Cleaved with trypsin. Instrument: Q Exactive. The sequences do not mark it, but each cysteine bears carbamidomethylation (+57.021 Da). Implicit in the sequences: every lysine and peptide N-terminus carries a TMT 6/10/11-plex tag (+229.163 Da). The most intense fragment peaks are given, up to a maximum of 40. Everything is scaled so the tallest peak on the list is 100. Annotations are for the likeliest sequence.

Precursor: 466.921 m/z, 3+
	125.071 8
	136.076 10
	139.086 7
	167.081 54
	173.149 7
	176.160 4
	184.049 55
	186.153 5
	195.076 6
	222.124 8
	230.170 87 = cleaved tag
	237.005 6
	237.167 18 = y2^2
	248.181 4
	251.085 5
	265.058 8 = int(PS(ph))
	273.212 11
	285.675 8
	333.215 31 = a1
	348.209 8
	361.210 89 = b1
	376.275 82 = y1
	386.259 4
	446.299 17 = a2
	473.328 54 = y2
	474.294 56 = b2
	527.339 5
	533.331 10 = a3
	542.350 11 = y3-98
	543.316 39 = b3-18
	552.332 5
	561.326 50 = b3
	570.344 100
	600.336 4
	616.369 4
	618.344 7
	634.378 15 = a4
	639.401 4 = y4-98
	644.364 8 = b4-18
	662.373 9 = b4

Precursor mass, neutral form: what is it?
Neutral mass = 3 × (m/z − 1.00728) = 1397.741 Da.

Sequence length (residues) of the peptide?
8 residues in total.

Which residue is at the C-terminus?
The residue is lysine (K).

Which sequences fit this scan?
MISTPS(ph)PK
How sure: high, 95%

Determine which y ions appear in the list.
y1 and y2.

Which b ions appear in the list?
b1, b2, b3 and b4.